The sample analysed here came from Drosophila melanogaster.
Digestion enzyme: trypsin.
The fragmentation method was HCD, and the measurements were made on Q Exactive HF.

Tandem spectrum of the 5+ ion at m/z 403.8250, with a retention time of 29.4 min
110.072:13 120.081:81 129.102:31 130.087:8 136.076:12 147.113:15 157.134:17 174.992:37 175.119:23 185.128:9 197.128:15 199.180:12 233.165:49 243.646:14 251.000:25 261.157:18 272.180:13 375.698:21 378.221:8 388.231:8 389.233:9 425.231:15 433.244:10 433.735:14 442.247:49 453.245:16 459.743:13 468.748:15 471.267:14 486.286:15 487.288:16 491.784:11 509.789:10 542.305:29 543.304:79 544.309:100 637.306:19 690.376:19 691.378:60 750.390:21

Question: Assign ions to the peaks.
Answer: y1 175.119, y4 471.267, y6 2+ 378.221, y7 2+ 442.247, y8 2+ 491.784, b5 637.306, b6 750.390, b6 2+ 375.698, b7 2+ 425.231, b8 2+ 468.748, y7-NH3 2+ 433.735, b8-H2O 2+ 459.743, internal PVQQ 453.245, imm(H) 110.072

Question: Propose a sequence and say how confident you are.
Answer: {"HRDEVLVSPVQQRPQAR": "99%"}

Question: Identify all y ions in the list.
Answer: y1, y4, y6, y7 and y8.

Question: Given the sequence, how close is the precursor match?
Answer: Calc. m/z 403.8237, error +3.3 ppm.